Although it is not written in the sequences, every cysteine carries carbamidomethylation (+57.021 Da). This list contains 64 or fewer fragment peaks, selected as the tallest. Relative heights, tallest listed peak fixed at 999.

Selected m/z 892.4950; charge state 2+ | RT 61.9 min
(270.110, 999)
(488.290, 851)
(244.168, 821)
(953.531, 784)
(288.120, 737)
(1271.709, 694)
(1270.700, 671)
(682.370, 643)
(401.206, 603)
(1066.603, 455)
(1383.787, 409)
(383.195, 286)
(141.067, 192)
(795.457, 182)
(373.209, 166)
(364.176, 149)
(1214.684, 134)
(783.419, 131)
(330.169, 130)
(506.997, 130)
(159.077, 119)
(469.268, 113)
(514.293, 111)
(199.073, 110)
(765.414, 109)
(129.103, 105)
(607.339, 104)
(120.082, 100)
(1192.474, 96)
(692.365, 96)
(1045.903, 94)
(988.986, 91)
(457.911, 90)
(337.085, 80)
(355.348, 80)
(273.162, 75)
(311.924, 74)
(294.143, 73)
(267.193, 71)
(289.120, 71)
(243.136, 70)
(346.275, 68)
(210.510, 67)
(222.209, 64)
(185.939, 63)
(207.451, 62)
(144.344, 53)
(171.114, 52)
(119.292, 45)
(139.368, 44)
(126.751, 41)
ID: ASEIIGFLSAIGHPFPK (99%)
Formula: C85H130N20O22; Calculated monoisotopic mass: 1782.9669 Da; Precursor mass error: +4.8 ppm; Intensity explained: 80%; Bond coverage: 11 of 16; Source protein: Glomulin (GLMN, Q92990); Protein positions: 241-257; Observed mass: 1782.975 Da; Residues the ladder does not order: A1-S2, S9-A10, G12-H13, P14-F15, P16-K17
Peak identities:
(270.110, 999) (b3-H2O+)
(488.290, 851) (y4+)
(244.168, 821) (y2+)
(953.531, 784) (y9+)
(288.120, 737) (b3+)
(1271.709, 694) (y12+ isotope)
(1270.700, 671) (y12+)
(682.370, 643) (y6+)
(401.206, 603) (b4+)
(1066.603, 455) (y10+)
(1383.787, 409) (y13+)
(383.195, 286) (b4-H2O+)
(141.067, 192) (b2-H2O+)
(795.457, 182) (y7+)
(373.209, 166) (a4+)
(364.176, 149) (?)
(1214.684, 134) (?)
(783.419, 131) (?)
(330.169, 130) (int. SEI)
(506.997, 130) (?)
(159.077, 119) (b2+)
(469.268, 113) (?)
(514.293, 111) (b5+)
(199.073, 110) (?)
(765.414, 109) (?)
(129.103, 105) (y1-H2O+)
(607.339, 104) (y11++)
(120.082, 100) (Imm-F)
(1192.474, 96) (?)
(692.365, 96) (?)
(1045.903, 94) (?)
(988.986, 91) (?)
(457.911, 90) (?)
(337.085, 80) (?)
(355.348, 80) (?)
(273.162, 75) (?)
(311.924, 74) (?)
(294.143, 73) (?)
(267.193, 71) (?)
(289.120, 71) (?)
(243.136, 70) (int. EI)
(346.275, 68) (?)
(210.510, 67) (?)
(222.209, 64) (?)
(185.939, 63) (?)
(207.451, 62) (?)
(144.344, 53) (?)
(171.114, 52) (int. IG)
(119.292, 45) (?)
(139.368, 44) (?)
(126.751, 41) (?)

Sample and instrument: Organism of origin: Homo sapiens. Spectra were acquired by HCD fragmentation.